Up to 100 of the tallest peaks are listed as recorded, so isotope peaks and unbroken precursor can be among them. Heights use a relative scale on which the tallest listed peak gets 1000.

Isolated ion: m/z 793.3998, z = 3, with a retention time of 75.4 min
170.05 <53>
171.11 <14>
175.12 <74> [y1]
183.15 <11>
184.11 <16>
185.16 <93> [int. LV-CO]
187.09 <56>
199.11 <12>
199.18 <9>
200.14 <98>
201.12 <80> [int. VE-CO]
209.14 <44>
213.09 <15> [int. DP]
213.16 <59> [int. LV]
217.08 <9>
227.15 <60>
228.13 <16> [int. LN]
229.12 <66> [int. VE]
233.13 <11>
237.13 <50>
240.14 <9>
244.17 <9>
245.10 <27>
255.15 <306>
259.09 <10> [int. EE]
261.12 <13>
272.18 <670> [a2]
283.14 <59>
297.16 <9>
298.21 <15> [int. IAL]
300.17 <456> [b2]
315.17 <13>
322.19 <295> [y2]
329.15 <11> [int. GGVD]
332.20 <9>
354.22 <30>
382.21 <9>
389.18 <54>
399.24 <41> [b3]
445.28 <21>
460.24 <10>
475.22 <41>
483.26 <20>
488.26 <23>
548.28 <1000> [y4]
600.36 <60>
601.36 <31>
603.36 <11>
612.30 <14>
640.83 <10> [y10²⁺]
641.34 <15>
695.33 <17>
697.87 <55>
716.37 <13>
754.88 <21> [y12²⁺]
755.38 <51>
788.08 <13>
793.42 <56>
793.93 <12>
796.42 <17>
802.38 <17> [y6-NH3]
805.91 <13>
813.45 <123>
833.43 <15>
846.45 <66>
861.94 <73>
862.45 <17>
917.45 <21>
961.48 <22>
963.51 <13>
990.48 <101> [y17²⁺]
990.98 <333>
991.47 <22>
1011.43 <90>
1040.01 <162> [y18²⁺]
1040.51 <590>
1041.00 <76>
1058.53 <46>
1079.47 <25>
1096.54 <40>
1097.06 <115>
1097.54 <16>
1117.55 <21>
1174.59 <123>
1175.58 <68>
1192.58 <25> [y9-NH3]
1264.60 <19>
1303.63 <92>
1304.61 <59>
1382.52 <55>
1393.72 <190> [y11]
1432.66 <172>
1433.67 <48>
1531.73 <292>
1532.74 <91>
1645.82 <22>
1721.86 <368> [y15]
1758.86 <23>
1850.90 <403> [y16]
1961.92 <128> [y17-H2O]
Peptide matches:
- WLVEEGGVDIALNYRDPEFR - 99%
PTMs: none | Elemental formula: C108H160N28O33 | Monoisotopic mass: 2377.1703 Da | Precursor error: +3.1 ppm | Backbone bonds with an ion: 10 of 19 | Protein's organism: Sordaria macrospora | Order not fixed by the main ion series: W1-L2, G6-V8, A11-D16, P17-E18

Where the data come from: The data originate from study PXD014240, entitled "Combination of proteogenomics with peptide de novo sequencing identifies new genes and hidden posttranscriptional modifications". The biological source of the sample is Sordaria macrospora. Sample conditions: strain: R19027 (wild type); genotype: wild type; genome: PRJNA391581; material: mycelium; time: 7 days; medium: BMM liquid medium; method: trypsin digestion, pH 8. The protease used was trypsin.